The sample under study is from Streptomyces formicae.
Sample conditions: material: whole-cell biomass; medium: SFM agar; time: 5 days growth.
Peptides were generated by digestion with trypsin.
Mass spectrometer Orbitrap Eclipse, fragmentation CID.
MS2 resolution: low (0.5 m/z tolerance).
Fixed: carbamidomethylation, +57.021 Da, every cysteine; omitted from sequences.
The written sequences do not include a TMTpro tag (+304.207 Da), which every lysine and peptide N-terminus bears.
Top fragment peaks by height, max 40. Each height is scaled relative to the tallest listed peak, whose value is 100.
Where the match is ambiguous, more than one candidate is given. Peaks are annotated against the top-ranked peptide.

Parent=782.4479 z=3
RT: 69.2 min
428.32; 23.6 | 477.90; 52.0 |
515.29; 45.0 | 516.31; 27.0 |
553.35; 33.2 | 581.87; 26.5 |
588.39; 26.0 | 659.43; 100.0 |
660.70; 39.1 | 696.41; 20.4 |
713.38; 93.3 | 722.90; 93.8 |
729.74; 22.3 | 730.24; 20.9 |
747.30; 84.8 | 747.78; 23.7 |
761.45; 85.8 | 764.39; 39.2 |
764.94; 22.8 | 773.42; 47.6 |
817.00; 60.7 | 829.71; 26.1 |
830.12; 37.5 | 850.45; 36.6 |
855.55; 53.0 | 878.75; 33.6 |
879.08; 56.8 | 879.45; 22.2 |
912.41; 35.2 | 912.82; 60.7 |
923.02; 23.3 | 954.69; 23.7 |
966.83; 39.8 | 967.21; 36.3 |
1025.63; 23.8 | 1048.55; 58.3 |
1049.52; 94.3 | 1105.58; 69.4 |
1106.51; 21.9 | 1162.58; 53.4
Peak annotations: b6++ (428.32), y11++ (553.35), y12++ (581.87), b3 (588.39), b4 (659.43), y14++ or b12-H2O++ (660.70), y15++ (696.41), y7 (713.38), b15++ (817.00), y8 (850.45), b6 (855.55), y19++ (879.45), b17++ (923.02), b7 (954.69), b8 (1025.63), y11 (1105.58), y11 M+1 (1106.51), y12 (1162.58)
Peptide matches: {"AVLAPVVAGTGPSAHPDIAAAR": "90%"}
Modifications: only the fixed ones
Formula: C98[13C]7H174N28[15N]2O30
Mass error: +1.3 ppm
Matched intensity: 42%
Observed mass: 2344.322 Da